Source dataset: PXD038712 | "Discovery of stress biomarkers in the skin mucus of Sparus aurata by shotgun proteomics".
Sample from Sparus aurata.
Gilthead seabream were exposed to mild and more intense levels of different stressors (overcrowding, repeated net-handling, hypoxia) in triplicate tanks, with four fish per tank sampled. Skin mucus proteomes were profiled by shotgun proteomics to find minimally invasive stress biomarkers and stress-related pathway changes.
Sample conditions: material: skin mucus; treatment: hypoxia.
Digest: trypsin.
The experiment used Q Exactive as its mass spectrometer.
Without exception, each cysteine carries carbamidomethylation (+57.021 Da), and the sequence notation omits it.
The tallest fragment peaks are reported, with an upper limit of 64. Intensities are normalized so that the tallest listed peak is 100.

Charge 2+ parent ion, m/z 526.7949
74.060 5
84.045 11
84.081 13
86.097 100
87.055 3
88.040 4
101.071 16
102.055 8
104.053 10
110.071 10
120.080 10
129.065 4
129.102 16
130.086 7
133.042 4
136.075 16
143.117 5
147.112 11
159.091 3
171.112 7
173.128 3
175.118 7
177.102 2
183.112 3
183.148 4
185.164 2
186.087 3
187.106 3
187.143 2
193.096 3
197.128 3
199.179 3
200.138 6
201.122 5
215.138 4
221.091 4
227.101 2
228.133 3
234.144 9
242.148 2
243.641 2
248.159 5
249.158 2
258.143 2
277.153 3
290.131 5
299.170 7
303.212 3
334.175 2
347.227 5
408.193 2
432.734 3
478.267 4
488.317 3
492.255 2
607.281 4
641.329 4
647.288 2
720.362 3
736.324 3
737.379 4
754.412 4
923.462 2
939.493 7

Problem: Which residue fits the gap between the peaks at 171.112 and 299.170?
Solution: They sit 128.058 apart, and that matches glutamine (Q) (residue mass 128.059).

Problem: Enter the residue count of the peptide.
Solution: The peptide has 9 residues.

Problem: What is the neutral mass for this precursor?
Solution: The neutral mass is 1051.575 Da, from (m/z − 1.00728) × 2.

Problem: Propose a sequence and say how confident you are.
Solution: IGQLYMISK
How sure: 99%

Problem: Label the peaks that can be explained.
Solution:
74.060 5 ?
84.045 11 imm(Q-NH3)
84.081 13 imm(K-NH3)
86.097 100 imm(L/I)
87.055 3 ?
88.040 4 ?
101.071 16 imm(Q)
102.055 8 ?
104.053 10 imm(M)
110.071 10 ?
120.080 10 ?
129.065 4 ?
129.102 16 y1-H2O
130.086 7 y1-NH3
133.042 4 ?
136.075 16 imm(Y)
143.117 5 a2
147.112 11 y1
159.091 3 ?
171.112 7 b2
173.128 3 int IS-CO
175.118 7 ?
177.102 2 ?
183.112 3 int IS-H2O
183.148 4 ?
185.164 2 ?
186.087 3 int GQ
187.106 3 ?
187.143 2 ?
193.096 3 ?
197.128 3 ?
199.179 3 ?
200.138 6 ?
201.122 5 int IS
215.138 4 ?
221.091 4 ?
227.101 2 ?
228.133 3 ?
234.144 9 y2
242.148 2 int QL
243.641 2 ?
248.159 5 ?
249.158 2 int LY-CO
258.143 2 ?
277.153 3 int LY
290.131 5 ?
299.170 7 b3
303.212 3 ?
334.175 2 ?
347.227 5 y3
408.193 2 int LYM
432.734 3 y7-H2O(2+)
478.267 4 y4
488.317 3 ?
492.255 2 ?
607.281 4 ?
641.329 4 y5
647.288 2 ?
720.362 3 ?
736.324 3 ?
737.379 4 y6-NH3
754.412 4 y6
923.462 2 ?
939.493 7 y8